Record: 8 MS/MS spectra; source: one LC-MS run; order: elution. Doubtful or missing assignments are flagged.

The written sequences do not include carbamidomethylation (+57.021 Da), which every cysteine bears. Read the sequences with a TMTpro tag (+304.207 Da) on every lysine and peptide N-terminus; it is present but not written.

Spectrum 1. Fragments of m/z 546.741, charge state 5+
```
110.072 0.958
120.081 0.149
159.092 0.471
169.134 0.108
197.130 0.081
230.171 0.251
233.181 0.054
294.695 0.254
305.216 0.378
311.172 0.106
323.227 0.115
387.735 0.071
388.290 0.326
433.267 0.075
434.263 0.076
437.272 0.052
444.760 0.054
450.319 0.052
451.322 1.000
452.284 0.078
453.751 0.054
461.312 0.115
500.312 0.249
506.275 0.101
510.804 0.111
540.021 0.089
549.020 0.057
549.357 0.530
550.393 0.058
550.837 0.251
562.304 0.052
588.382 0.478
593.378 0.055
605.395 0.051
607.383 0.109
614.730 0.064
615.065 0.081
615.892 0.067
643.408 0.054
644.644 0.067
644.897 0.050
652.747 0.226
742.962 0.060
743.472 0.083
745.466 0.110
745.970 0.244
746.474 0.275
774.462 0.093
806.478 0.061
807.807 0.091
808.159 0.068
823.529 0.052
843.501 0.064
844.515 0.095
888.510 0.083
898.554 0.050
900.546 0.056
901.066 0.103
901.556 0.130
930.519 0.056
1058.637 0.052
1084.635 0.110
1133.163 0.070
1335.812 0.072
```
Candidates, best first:
* FKDTIKPVNWHK	0.99
Mods: only the fixed ones
Formula: C104[13C]28H209N23[15N]8O29
Interpreted peaks:
m/z 110.072: Imm-H
m/z 120.081: Imm-F
m/z 159.092: Imm-W
m/z 169.134: int. PV-CO
m/z 197.130: int. PV
m/z 294.695: y2^2+
m/z 305.216: cleaved tag
m/z 311.172: int. PVN
m/z 387.735: y3^2+
m/z 444.760: y4^2+
m/z 451.322: y1
m/z 452.284: b1
m/z 500.312: b3^2+
m/z 549.357: b6^3+
m/z 550.837: b4^2+
m/z 588.382: y2
m/z 607.383: b5^2+
m/z 614.730: b8^3+
m/z 615.065: b8^3+ iso1
m/z 652.747: b9^3+
m/z 774.462: y3
m/z 823.529: b6^2+
m/z 888.510: y4
m/z 1084.635: y6

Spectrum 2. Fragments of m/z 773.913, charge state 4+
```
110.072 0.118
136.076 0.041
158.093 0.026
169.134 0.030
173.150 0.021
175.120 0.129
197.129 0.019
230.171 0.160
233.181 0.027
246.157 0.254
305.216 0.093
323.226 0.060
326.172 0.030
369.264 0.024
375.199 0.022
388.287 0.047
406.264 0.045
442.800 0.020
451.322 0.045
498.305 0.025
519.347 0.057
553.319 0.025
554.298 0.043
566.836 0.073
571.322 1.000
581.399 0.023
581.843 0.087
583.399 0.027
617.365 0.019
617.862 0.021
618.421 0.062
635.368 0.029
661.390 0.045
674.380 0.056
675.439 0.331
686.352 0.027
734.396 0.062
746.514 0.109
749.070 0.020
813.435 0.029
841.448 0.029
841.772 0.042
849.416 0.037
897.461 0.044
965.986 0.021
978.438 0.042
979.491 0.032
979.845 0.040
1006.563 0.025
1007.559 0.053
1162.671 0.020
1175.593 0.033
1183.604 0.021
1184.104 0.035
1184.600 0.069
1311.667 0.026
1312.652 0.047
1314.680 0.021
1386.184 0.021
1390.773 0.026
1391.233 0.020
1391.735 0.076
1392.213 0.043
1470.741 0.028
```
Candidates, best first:
* KFYDANYDGKEYDPVEAR	0.99
Mods: only the fixed ones
Formula: C122[13C]21H213N27[15N]6O42
Interpreted peaks:
m/z 136.076: Imm-Y
m/z 158.093: y1-NH3
m/z 169.134: int. PV-CO
m/z 175.120: y1
m/z 197.129: int. PV
m/z 246.157: y2
m/z 305.216: cleaved tag
m/z 326.172: int. PVE
m/z 369.264: b1^2+
m/z 375.199: y3
m/z 442.800: b2^2+
m/z 553.319: y5-H2O
m/z 554.298: y5-NH3
m/z 571.322: y5
m/z 581.843: b4^2+
m/z 617.365: b5^2+
m/z 617.862: b5^2+ iso1
m/z 674.380: b6^2+
m/z 686.352: y6
m/z 734.396: y10^2+
m/z 813.435: b8^2+
m/z 841.448: b13^3+
m/z 849.416: y7
m/z 965.986: y14^2+
m/z 1162.671: b4

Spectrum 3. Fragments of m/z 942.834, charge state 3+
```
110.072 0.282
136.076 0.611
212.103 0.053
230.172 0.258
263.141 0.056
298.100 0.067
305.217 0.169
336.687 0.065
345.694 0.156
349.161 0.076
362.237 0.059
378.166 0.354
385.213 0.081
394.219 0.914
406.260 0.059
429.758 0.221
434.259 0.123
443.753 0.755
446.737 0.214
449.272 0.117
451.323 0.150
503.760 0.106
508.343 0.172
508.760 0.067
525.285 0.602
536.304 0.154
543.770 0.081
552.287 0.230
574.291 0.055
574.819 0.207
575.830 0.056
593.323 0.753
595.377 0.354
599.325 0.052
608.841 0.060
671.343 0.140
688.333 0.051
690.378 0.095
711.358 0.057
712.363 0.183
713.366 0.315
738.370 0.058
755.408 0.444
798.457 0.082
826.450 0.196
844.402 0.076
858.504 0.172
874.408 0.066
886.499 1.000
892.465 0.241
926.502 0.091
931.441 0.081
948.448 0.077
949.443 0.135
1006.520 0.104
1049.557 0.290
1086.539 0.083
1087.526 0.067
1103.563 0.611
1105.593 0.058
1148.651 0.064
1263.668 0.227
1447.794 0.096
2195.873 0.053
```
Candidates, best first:
* GSSGPPVYVDLAYIPNHCSGK	0.99
Mods: only the fixed ones
Formula: C114[13C]14H198N28[15N]4O37S
Interpreted peaks:
m/z 110.072: Imm-H
m/z 136.076: Imm-Y
m/z 212.103: int. PN
m/z 263.141: int. VY
m/z 298.100: int. HC
m/z 305.217: cleaved tag
m/z 349.161: int. PNH
m/z 362.237: b1
m/z 378.166: int. YVD
m/z 446.737: y5^2+
m/z 449.272: b2
m/z 451.323: y1
m/z 503.760: y6^2+
m/z 508.343: y2
m/z 536.304: b3
m/z 543.770: y7-NH3^2+
m/z 552.287: y7^2+
m/z 574.291: int. PVYVD
m/z 593.323: b4
m/z 595.377: y3
m/z 671.343: int. PPVYVD
m/z 690.378: b5
m/z 738.370: y4-NH3
m/z 755.408: y4
m/z 858.504: a7
m/z 886.499: b7
m/z 892.465: y5
m/z 1006.520: y6
m/z 1049.557: b8
m/z 1086.539: y7-NH3
m/z 1103.563: y7
m/z 1148.651: b9
m/z 1263.668: b10
m/z 1447.794: b12

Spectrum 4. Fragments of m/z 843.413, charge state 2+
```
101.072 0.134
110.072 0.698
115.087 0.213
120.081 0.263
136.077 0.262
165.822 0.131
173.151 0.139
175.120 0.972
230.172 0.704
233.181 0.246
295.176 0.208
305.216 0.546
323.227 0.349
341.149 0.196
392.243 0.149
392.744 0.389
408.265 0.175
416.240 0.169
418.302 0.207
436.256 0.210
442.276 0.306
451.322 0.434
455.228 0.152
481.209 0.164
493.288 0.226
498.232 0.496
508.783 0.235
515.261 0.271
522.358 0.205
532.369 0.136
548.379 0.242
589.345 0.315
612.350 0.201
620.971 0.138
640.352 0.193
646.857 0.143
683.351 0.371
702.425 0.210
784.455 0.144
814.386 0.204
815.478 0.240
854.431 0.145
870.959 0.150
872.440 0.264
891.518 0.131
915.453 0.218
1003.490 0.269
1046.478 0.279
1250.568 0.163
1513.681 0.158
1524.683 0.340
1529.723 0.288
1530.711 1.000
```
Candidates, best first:
* MGFMTMPAPQDR	0.99
Mods: only the fixed ones
Formula: C66[13C]7H117N17[15N]2O20S3
Interpreted peaks:
m/z 101.072: Imm-Q
m/z 120.081: Imm-F
m/z 175.120: y1
m/z 305.216: cleaved tag
m/z 341.149: int. PQD
m/z 408.265: a1
m/z 436.256: b1
m/z 493.288: b2
m/z 498.232: y4-NH3
m/z 515.261: y4
m/z 612.350: a3
m/z 640.352: b3
m/z 683.351: y6
m/z 814.386: y7
m/z 854.431: b5-H2O
m/z 872.440: b5
m/z 915.453: y8
m/z 1003.490: b6
m/z 1046.478: y9
m/z 1250.568: y11

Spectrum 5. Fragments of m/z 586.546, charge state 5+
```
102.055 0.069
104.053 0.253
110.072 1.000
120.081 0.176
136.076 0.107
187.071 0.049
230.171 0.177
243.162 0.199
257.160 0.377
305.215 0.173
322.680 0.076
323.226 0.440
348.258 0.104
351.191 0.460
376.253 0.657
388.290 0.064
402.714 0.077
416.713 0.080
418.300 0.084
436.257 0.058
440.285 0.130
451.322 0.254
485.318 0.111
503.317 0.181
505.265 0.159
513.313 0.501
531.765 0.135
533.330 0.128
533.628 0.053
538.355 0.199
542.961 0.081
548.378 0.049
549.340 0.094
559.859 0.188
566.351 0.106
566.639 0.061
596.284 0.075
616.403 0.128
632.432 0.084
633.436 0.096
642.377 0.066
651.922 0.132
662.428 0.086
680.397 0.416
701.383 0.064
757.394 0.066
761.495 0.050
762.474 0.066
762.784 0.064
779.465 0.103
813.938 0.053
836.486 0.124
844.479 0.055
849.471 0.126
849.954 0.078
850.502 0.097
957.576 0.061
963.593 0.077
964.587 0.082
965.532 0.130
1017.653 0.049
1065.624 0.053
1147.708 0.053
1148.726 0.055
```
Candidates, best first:
* HAATAVSPLATAVCRLVLSGTPK	0.60
Interpreted peaks:
m/z 110.072: Imm-H
m/z 257.160: b2^2+
m/z 305.215: cleaved tag
m/z 451.322: y1
m/z 485.318: a2
m/z 503.317: y7^2+
m/z 513.313: b2
m/z 548.378: y2
m/z 559.859: y8^2+
Apparently also in the isolation window: IDFVGELNDK (3+, m/z 586.67): b2 533.330, y2 566.351, b3 680.397, b4 779.465, b5 836.486, b6 965.532

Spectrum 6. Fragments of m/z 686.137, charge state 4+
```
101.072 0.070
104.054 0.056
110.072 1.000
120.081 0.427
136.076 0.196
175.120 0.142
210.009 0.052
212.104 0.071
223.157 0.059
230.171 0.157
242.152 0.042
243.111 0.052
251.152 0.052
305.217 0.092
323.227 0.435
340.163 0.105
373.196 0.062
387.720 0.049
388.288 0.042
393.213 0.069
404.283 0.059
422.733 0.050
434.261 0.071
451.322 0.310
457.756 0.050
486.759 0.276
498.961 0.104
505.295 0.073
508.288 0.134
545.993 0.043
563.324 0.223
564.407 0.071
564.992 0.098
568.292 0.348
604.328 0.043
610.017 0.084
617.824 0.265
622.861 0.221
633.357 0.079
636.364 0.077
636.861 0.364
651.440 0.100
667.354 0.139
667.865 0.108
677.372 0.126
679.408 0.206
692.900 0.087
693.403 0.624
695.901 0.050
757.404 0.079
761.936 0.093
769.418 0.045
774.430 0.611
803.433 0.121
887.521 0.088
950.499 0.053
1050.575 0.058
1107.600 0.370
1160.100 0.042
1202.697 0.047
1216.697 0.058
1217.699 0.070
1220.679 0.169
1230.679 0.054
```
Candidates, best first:
* SHSEVQYVVLQNVATMSIK	0.99
Mods: only the fixed ones
Formula: C109[13C]14H203N27[15N]4O36S
Interpreted peaks:
m/z 101.072: Imm-Q
m/z 104.054: Imm-M
m/z 110.072: Imm-H
m/z 136.076: Imm-Y
m/z 305.217: cleaved tag
m/z 373.196: b4^2+
m/z 422.733: b5^2+
m/z 451.322: y1
m/z 486.759: b6^2+
m/z 564.407: y2
m/z 568.292: b7^2+
m/z 617.824: b8^2+
m/z 651.440: y3
m/z 667.354: b9^2+

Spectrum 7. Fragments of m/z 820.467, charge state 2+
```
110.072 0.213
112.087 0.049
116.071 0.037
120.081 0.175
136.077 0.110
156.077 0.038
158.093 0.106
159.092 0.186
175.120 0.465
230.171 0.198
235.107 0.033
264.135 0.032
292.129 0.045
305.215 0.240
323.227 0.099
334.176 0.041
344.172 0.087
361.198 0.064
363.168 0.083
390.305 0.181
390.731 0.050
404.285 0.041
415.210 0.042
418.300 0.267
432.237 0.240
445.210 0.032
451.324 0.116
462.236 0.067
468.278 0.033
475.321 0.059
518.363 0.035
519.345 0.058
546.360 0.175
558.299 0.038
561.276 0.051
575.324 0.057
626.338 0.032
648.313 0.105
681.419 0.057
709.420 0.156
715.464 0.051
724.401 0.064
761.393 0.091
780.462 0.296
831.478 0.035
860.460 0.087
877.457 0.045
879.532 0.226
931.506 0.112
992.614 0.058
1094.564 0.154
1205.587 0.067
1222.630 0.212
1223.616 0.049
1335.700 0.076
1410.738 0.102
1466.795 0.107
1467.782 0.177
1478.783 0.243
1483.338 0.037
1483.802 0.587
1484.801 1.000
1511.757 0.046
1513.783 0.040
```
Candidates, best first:
* LQYAVISEAWR	0.99
Mods: only the fixed ones
Formula: C70[13C]7H119N17[15N]2O20
Interpreted peaks:
m/z 112.087: Imm-R-NH3
m/z 136.077: Imm-Y
m/z 158.093: y1-NH3
m/z 159.092: Imm-W
m/z 175.120: y1
m/z 235.107: int. YA
m/z 264.135: int. QY-CO
m/z 292.129: int. QY
m/z 305.215: cleaved tag
m/z 334.176: int. YAV
m/z 344.172: y2-NH3
m/z 361.198: y2
m/z 363.168: int. QYA
m/z 390.305: a1
m/z 415.210: y3-NH3
m/z 418.300: b1
m/z 432.237: y3
m/z 462.236: int. QYAV
m/z 518.363: a2
m/z 546.360: b2
m/z 561.276: y4
m/z 648.313: y5
m/z 681.419: a3
m/z 709.420: b3
m/z 761.393: y6
m/z 780.462: b4
m/z 860.460: y7
m/z 879.532: b5
m/z 931.506: y8
m/z 992.614: b6
m/z 1094.564: y9
m/z 1205.587: y10-NH3
m/z 1222.630: y10

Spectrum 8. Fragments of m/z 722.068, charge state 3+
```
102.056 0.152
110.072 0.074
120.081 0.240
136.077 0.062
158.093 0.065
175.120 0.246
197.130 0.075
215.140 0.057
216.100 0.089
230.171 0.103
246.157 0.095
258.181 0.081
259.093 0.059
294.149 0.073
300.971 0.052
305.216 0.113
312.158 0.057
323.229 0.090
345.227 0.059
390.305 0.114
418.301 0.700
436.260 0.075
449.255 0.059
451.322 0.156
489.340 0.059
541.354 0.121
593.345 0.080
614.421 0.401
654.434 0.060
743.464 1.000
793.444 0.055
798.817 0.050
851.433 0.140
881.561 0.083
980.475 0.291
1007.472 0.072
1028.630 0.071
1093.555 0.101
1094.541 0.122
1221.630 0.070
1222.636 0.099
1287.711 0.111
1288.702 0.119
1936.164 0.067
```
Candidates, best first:
* LPVEISGAIEEEFTVAR	0.99
Mods: only the fixed ones
Formula: C91[13C]7H159N21[15N]2O31
Interpreted peaks:
m/z 102.056: Imm-E
m/z 120.081: Imm-F
m/z 158.093: y1-NH3
m/z 175.120: y1
m/z 197.130: int. PV
m/z 216.100: int. SGA
m/z 246.157: y2
m/z 259.093: int. EE
m/z 305.216: cleaved tag
m/z 345.227: y3
m/z 390.305: a1
m/z 418.301: b1
m/z 593.345: y5
m/z 614.421: b3
m/z 743.464: b4
m/z 851.433: y7
m/z 980.475: y8
m/z 1093.555: y9
m/z 1221.630: y11
m/z 1222.636: y11 iso1

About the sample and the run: Taxonomy: Mus musculus. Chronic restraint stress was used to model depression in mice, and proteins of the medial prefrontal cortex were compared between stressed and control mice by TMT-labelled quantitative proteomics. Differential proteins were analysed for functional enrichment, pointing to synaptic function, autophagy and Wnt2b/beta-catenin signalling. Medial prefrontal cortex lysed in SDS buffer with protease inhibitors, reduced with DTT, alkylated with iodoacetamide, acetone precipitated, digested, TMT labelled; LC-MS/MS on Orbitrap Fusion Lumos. Conditions of this sample: material: medial prefrontal cortex. Protease for the digest: trypsin. Instrument used: Orbitrap Fusion Lumos.